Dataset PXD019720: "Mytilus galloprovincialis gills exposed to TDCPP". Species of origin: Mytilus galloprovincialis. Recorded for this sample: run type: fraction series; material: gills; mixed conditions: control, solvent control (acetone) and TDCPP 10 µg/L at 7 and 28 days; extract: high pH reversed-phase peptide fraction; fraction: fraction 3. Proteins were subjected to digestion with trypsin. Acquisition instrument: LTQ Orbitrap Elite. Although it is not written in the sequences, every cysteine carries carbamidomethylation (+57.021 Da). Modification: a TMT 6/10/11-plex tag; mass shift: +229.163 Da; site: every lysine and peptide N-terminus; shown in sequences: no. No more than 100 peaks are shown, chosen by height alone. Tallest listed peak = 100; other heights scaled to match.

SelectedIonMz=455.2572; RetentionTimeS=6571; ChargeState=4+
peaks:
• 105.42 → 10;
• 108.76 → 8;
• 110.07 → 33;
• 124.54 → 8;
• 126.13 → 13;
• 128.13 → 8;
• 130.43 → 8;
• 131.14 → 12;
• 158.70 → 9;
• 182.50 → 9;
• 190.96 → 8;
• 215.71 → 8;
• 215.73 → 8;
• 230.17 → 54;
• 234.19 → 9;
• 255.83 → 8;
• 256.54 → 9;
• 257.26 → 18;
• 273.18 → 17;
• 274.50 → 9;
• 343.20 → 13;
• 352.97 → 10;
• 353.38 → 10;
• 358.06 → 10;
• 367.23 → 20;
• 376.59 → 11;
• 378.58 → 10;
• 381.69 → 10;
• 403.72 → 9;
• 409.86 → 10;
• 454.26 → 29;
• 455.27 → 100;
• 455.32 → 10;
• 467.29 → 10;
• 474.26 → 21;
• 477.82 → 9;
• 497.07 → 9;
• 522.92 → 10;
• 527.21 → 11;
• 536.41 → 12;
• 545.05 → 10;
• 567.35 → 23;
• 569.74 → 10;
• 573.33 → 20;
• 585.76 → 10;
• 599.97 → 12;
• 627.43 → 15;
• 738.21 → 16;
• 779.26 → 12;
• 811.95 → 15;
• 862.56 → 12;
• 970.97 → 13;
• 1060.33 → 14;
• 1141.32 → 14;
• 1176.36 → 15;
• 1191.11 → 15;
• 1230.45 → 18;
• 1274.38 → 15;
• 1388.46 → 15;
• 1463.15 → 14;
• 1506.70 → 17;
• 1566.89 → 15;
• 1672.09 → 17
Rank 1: HSLIEADIHVLGER - 0.90
Mods: only the fixed ones | Chemical formula: C77[13C]4H133N22[15N]O24 | Calculated mass: 1816.9998 Da | Precursor mass error: -0.1 ppm | Explained intensity: 23% | Residues the ladder does not order: S2-L3, I4-H9, L11-R14
What each peak is: 110.07 -> H immonium, 126.13 -> tag reporter, 128.13 -> tag reporter, 131.14 -> tag reporter, 230.17 -> whole tag, 367.23 -> b1, 403.72 -> y7-NH3++, 474.26 -> y4, 567.35 -> b3, 573.33 -> y5